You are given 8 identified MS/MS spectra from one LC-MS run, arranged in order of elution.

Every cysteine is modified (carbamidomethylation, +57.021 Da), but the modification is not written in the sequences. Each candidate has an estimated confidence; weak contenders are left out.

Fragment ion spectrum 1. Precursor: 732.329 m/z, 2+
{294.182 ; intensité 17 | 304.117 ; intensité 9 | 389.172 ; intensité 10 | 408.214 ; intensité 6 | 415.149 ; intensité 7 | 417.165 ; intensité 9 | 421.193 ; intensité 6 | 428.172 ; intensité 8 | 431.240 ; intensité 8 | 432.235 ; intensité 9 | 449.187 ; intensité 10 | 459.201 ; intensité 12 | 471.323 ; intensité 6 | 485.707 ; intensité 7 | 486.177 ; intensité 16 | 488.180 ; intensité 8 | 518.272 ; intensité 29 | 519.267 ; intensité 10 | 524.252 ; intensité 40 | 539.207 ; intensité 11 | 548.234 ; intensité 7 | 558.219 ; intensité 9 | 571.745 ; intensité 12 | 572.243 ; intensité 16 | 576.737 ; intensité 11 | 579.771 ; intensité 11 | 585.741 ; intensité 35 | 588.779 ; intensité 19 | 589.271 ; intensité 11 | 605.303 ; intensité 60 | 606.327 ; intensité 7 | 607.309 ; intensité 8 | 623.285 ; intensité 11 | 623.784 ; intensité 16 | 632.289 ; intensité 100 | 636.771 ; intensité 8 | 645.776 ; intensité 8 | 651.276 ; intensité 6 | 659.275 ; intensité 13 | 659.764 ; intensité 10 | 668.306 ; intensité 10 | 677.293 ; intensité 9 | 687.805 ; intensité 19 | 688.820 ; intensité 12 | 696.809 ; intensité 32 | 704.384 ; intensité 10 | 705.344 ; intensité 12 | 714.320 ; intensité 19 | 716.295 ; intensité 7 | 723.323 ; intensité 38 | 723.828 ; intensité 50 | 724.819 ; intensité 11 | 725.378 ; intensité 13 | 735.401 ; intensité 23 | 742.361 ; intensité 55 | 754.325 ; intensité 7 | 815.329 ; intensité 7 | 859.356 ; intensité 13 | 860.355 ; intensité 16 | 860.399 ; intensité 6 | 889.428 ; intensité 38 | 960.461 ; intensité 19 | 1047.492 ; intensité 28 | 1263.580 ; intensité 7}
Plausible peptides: {"AESESAFHSSHFK": "99%"}
Bond coverage: 12 of 12
Marked peaks: 294.182 y2+; 431.240 y3+; 518.272 y4+; 605.303 y5+; 742.361 y6+; 889.428 y7+; 960.461 y8+; 1047.492 y9+; 524.252 y9++; 588.779 y10++; 1263.580 y11+; 632.289 y11++; 696.809 y12++; 417.165 b4+; 859.356 b8+; 585.741 b11++; 659.275 b12++; 579.771 y10-H2O++; 623.285 y11-H2O++; 623.784 y11-NH3++; 687.805 y12-H2O++; 486.177 b5-H2O+; 576.737 b11-H2O++; 723.323 parent-H2O++; 723.828 parent-NH3++; 449.187 internal-HSSH; 459.201 internal-FHSS

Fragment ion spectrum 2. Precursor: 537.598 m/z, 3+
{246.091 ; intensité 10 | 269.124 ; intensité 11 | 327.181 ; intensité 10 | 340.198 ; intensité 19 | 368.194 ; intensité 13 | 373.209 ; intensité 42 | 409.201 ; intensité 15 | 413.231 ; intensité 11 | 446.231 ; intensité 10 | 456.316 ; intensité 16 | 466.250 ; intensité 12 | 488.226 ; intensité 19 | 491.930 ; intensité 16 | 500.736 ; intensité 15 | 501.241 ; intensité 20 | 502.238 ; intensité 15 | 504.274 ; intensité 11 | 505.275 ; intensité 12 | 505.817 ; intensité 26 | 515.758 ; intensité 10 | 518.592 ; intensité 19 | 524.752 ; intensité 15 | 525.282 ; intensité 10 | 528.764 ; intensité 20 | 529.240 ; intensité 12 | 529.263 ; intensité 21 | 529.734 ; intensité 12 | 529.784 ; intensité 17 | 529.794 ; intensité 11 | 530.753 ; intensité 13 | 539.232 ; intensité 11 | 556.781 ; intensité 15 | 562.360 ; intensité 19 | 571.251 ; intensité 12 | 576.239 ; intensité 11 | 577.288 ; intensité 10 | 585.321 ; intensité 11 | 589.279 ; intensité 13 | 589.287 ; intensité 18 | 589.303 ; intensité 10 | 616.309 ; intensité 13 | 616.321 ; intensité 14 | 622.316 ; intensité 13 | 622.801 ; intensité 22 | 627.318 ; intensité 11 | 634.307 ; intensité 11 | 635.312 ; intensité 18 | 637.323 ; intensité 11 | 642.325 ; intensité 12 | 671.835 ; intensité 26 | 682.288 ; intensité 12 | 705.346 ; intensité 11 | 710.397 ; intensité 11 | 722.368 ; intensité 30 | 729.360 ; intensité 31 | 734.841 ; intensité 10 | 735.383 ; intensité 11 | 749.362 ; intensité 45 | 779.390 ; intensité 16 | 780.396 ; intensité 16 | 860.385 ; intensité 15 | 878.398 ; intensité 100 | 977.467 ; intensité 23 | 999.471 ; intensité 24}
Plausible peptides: {"GPNVMLGYYKDPEK": "99%"}
Bond coverage: 9 of 13
Marked peaks: 373.209 y3+; 488.226 y4+; 616.321 y5+; 779.390 y6+; 999.471 y8+; 556.781 y9++; 622.316 y10++; 671.835 y11++; 518.592 y13+++; 269.124 b3+; 368.194 b4+; 977.467 b9-H2O+; 340.198 a4+

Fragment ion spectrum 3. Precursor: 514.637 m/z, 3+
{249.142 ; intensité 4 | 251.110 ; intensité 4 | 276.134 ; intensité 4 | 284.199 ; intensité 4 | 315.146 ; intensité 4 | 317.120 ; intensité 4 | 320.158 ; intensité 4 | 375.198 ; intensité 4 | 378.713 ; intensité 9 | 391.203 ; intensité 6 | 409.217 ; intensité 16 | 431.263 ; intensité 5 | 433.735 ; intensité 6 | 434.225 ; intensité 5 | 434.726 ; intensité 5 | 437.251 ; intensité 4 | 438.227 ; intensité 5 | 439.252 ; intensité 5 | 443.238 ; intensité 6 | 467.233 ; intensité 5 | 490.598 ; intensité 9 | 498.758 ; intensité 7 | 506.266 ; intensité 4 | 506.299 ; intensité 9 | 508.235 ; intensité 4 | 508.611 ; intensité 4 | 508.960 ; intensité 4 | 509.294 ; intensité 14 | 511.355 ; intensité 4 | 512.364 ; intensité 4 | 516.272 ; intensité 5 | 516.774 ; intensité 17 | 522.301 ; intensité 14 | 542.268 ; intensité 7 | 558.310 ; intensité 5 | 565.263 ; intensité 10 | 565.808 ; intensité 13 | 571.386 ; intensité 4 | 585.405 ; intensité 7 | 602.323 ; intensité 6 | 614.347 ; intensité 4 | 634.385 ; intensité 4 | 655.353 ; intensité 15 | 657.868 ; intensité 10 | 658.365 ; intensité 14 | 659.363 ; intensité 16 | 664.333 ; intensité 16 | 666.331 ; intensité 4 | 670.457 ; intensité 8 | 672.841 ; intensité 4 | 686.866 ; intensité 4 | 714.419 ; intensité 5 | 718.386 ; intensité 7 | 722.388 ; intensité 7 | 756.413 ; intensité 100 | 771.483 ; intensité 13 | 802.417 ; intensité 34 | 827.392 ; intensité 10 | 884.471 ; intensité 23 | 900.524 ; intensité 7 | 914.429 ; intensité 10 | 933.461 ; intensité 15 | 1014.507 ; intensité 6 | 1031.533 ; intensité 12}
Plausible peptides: {"KVLAVFQPHLFSR": "99%"}
Bond coverage: 8 of 12
Marked peaks: 409.217 y3+; 522.301 y4+; 659.363 y5+; 756.413 y6+; 378.713 y6++; 884.471 y7+; 1031.533 y8+; 516.272 y8++; 565.808 y9++; 657.868 y11++; 511.355 b5+; 391.203 y3-H2O+; 433.735 y7-H2O++; 434.225 y7-NH3++; 1014.507 y8-NH3+; 508.960 parent-NH3+++; 276.134 internal-FQ; 284.199 internal-VLA; 431.263 internal-LAVF; 434.726 y7-NH3++ isotope; 658.365 y11++ isotope

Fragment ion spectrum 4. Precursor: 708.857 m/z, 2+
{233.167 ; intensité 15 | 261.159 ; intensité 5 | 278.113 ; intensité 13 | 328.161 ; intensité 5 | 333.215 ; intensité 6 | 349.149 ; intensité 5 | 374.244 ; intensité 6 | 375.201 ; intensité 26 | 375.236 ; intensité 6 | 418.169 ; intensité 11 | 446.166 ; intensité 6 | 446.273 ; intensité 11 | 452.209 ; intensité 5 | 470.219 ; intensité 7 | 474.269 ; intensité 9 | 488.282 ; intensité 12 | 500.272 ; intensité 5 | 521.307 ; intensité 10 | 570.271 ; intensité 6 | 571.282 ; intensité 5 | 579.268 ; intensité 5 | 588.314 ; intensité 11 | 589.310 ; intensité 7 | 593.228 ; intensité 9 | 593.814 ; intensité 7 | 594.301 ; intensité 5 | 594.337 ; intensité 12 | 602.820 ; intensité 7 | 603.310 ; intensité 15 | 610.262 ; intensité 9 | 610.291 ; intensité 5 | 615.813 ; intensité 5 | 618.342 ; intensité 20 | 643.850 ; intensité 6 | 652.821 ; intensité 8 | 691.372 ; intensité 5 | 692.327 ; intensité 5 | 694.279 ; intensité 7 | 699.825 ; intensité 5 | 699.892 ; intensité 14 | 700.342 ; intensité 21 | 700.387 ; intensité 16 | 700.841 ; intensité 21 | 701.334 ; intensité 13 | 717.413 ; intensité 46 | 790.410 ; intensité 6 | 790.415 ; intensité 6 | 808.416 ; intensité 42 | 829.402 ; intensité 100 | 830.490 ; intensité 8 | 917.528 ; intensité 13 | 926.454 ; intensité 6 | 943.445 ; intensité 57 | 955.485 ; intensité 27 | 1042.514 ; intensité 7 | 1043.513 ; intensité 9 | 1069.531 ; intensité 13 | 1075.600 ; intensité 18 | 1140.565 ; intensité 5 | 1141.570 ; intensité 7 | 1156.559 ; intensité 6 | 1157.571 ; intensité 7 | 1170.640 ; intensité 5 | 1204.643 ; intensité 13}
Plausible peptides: {"FLNVNPEDALER": "99%"}
Bond coverage: 6 of 11
Marked peaks: 488.282 y4+; 603.310 y5+; 829.402 y7+; 943.445 y8+; 1042.514 y9+; 1156.559 y10+; 261.159 b2+; 375.201 b3+; 474.269 b4+; 588.314 b5+; 570.271 y10-NH3++; 571.282 b5-NH3+; 233.167 a2+; 446.273 a4+; 700.342 parent-NH3++; 328.161 internal-NVN; 700.841 parent-NH3++ isotope; 1043.513 y9+ isotope; 1157.571 y10+ isotope
Looks chimeric with: GGYANFTGEFLNK, charge 2, m/z 709.34; its peaks: 278.113 b3+; 349.149 b4+; 521.307 y4+; 610.262 b6+; 808.416 y7+; 955.485 y8+; 1069.531 y9+; 1140.565 y10+

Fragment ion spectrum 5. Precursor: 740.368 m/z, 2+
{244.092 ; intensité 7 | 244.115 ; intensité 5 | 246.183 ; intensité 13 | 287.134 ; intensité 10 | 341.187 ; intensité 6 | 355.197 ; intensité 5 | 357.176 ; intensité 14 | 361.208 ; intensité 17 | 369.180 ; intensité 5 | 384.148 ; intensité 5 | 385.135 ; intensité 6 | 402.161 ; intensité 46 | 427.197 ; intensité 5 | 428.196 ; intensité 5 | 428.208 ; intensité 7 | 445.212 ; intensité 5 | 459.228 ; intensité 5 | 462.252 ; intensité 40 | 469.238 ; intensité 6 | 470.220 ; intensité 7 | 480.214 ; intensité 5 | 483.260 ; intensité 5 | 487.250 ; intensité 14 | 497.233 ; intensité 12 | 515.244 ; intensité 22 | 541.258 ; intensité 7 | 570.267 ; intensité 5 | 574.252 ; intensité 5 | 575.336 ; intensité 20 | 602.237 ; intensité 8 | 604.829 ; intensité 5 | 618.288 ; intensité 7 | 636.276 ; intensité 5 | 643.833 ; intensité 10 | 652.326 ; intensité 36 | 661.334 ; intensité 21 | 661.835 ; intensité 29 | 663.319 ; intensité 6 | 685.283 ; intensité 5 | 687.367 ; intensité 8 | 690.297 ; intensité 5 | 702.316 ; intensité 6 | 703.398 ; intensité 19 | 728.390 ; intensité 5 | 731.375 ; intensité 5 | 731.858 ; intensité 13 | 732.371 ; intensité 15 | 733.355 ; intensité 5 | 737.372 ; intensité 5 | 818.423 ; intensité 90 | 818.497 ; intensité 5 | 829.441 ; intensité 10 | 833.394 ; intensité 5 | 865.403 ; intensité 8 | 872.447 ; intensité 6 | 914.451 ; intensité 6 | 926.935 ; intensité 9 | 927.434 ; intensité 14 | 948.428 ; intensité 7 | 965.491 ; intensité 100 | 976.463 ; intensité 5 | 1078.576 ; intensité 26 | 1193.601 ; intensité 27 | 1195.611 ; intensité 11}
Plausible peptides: {"SAQDLFDQLTDVK": "99%"}
Bond coverage: 10 of 12
Marked peaks: 246.183 y2+; 361.208 y3+; 462.252 y4+; 575.336 y5+; 703.398 y6+; 818.423 y7+; 965.491 y8+; 1078.576 y9+; 1193.601 y10+; 661.334 y11++; 287.134 b3+; 402.161 b4+; 515.244 b5+; 652.326 y11-H2O++; 384.148 b4-H2O+; 385.135 b4-NH3+; 497.233 b5-H2O+; 487.250 a5+; 731.858 parent-NH3++; 244.092 internal-QD; 357.176 internal-QDL; 661.835 y11++ isotope

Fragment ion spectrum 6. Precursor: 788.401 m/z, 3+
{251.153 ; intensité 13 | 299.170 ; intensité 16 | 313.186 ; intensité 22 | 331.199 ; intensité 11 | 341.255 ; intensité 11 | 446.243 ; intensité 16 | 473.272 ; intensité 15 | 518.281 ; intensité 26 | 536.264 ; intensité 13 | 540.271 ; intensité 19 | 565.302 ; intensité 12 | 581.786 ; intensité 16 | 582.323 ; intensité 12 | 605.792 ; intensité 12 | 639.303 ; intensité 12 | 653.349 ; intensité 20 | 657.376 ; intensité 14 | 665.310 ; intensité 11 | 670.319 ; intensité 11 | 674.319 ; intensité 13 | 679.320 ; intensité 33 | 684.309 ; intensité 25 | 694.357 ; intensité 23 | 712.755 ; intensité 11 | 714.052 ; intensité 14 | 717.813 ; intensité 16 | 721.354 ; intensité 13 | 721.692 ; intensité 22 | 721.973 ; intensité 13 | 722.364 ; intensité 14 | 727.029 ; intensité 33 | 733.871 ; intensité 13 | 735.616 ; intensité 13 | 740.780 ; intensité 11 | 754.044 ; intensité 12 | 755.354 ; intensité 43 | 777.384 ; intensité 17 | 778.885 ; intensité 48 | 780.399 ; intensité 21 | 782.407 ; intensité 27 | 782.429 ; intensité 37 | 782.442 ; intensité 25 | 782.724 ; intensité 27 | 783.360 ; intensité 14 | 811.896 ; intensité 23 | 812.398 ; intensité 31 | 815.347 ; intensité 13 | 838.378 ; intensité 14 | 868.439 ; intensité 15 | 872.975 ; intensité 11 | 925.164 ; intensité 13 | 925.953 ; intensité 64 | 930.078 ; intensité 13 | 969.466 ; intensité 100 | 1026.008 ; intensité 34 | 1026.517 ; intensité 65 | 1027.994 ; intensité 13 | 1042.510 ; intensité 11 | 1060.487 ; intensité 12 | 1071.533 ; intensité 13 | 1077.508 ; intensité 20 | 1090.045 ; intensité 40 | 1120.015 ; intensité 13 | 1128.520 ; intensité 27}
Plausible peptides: {"IAQLSDLLSSSEEGMKGVEELK": "90%"}
Bond coverage: 8 of 21
Marked peaks: 518.281 y4+; 755.354 y14++; 811.896 y15++; 868.439 y16++; 925.953 y17++; 969.466 y18++; 1026.008 y19++; 1090.045 y20++; 727.029 y20+++; 313.186 b3+; 782.724 parent-NH3+++; 812.398 y15++ isotope; 1026.517 y19++ isotope

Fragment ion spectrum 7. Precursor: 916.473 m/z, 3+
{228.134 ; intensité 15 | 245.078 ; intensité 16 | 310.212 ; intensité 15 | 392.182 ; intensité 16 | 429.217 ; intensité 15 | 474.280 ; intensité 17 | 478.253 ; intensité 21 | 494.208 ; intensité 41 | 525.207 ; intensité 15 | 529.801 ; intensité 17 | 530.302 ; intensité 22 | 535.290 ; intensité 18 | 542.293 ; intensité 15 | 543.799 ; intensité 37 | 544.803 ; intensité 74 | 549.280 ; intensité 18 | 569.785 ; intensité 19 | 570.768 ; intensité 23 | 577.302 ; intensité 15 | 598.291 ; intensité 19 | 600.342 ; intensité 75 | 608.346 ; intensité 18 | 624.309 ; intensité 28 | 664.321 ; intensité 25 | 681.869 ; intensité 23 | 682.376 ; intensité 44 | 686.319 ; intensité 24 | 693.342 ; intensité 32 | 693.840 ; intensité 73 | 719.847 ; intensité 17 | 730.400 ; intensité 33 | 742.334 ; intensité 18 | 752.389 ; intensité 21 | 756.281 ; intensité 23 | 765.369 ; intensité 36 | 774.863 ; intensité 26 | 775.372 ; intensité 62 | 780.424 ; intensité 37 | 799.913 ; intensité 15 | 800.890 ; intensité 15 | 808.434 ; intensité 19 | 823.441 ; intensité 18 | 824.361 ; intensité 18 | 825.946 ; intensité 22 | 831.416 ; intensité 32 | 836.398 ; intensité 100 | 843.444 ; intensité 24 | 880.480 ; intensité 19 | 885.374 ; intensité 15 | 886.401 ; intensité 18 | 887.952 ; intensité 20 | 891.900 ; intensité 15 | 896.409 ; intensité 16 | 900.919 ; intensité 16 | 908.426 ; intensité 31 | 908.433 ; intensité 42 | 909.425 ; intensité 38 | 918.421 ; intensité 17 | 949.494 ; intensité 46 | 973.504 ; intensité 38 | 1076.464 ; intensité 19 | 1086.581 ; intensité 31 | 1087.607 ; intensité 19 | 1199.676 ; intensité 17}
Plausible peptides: {"VSARPDFSLLIYPVISMENETTHK": "90%"}
Bond coverage: 6 of 23
Marked peaks: 1076.464 y9+; 693.342 y12++; 774.863 y13++; 831.416 y14++; 887.952 y15++; 973.504 b9+; 1086.581 b10+; 543.799 b10++; 1199.676 b11+; 600.342 b11++; 681.869 b12++; 730.400 b13++; 598.291 y5-NH3+; 478.253 b9-H2O++; 535.290 b10-NH3++; 310.212 internal-PVI

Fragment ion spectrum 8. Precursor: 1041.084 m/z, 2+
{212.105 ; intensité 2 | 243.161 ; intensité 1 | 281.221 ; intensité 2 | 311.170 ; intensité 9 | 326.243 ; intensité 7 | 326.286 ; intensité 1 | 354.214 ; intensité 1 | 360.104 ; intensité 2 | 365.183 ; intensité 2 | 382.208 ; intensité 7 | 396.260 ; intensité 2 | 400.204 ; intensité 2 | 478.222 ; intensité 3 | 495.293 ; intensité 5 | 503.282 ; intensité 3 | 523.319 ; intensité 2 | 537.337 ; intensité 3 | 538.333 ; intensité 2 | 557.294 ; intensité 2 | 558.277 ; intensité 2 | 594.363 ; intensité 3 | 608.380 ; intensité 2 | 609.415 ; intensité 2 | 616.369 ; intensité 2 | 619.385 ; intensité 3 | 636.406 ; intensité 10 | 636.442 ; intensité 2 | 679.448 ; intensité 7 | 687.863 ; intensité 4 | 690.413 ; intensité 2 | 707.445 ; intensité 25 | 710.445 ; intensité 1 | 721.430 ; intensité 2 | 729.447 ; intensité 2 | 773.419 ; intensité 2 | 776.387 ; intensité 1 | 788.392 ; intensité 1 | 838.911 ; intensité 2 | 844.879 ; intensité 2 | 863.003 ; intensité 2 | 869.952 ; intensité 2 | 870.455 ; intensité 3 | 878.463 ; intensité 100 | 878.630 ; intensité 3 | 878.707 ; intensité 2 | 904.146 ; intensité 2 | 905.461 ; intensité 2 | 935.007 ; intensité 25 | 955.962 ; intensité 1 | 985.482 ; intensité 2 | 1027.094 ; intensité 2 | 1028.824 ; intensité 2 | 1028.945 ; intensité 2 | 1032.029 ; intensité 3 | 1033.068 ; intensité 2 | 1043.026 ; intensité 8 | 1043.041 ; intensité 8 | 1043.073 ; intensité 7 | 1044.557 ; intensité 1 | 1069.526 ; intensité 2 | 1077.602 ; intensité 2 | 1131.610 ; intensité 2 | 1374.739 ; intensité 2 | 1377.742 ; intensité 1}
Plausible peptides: {"IVIPNVAPEAYNALLNLEK": "99%"}
Bond coverage: 9 of 18
Marked peaks: 503.282 y4+; 616.369 y5+; 729.447 y6+; 1077.602 y9+; 1374.739 y12+; 687.863 y12++; 878.463 y16++; 935.007 y17++; 326.243 b3+; 537.337 b5+; 636.406 b6+; 707.445 b7+; 1131.610 y10-NH3+; 869.952 y16-NH3++; 619.385 b6-NH3+; 690.413 b7-NH3+; 679.448 a7+; 311.170 internal-PNV; 382.208 internal-PNVA; 870.455 y16-NH3++ isotope

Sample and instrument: The sample is from Flavobacterium sp. F52. Cultures harvested at mid-late growth, lysed by boiling in LDS buffer, single SDS-PAGE gel band excised, reduced/alkylated, trypsin digested; nanoLC-ESI-MS/MS on Orbitrap Fusion, 60 min gradient, 25 cm column; MaxQuant LFQ. Protease used: trypsin. The measurements were made on Orbitrap Fusion.